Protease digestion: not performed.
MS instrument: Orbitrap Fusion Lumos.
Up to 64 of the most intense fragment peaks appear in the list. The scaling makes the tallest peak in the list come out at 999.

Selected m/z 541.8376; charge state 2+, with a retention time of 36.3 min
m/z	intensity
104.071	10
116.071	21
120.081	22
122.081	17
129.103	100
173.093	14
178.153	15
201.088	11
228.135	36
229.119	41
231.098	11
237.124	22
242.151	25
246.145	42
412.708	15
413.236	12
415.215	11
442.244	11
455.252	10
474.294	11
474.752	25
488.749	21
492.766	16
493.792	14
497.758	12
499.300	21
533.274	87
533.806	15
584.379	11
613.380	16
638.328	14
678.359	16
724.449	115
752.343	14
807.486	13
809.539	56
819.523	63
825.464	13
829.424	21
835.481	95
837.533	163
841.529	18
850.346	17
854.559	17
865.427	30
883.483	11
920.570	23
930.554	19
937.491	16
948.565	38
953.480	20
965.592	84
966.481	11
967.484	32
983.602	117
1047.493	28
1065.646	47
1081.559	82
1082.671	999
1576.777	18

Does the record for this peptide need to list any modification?
Nope.

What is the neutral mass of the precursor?
From (m/z − 1.00728) × 2 we get 1081.661 Da.

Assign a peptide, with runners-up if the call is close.
  IQRTPKIQV - firm

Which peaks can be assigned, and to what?
y2 (246.145); y5 (584.379); y7 (841.529); b2 (242.151); b4 (499.300); b6 (724.449); b7 (837.533); b8 (965.592); y2-18 (228.135); y2-17 (229.119); b7-18 (819.523); b8-17 (948.565); b8-18(2+) (474.294); a7 (809.539); p (1082.671)

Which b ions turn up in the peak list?
b2, b4, b6, b7 and b8.

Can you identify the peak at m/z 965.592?
m/z 965.592 is b8: the first 8 residues (IQRTPKIQ), charge 1+.